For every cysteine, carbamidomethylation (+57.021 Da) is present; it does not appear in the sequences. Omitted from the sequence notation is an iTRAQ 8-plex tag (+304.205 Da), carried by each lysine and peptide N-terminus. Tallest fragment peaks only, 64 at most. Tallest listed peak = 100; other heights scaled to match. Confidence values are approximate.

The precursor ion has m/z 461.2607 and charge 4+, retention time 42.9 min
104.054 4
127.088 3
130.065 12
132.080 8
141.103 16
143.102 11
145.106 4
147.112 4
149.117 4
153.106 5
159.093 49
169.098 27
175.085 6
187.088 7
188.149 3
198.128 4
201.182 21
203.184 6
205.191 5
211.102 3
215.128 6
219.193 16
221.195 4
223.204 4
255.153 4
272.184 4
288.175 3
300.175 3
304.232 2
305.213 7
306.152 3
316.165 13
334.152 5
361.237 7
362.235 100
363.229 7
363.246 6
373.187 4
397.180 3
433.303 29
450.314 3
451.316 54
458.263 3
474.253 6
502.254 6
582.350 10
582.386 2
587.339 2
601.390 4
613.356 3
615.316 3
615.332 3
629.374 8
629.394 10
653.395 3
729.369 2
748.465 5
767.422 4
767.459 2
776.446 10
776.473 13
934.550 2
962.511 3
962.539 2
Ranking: {"GVPAFWLNAMK": "almost certain"}
Modifications: only the fixed ones
Calculated mass: 1841.0483 Da
Error: -18.8 ppm
Intensity explained: 59%
Observed mass: 1841.014 Da
Stretches of unproven order: V2-A4, L7-N8
Ions assigned: 104.05 imm M, 141.10 int. PA-28, 159.09 imm W, 169.10 int. PA, 305.21 tag ion, 316.17 int. PAF, 334.15 int. FW, 362.24 b1, 433.30 a2, 451.32 y1, 582.35 y2, 615.33 int. PAFWL, 629.39 b4, 653.40 y3, 729.37 int. PAFWLN, 748.47 a5, 776.47 b5, 934.55 a6, 962.54 b6

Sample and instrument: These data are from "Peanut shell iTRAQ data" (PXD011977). Species sampled: Arachis hypogaea. Conditions of this sample: run type: fraction series; material: shell; extract: high-pH reversed-phase peptide fraction; itraq channels: mixed treatment conditions. Protease for the digest: trypsin. For these measurements the instrument was TripleTOF 5600.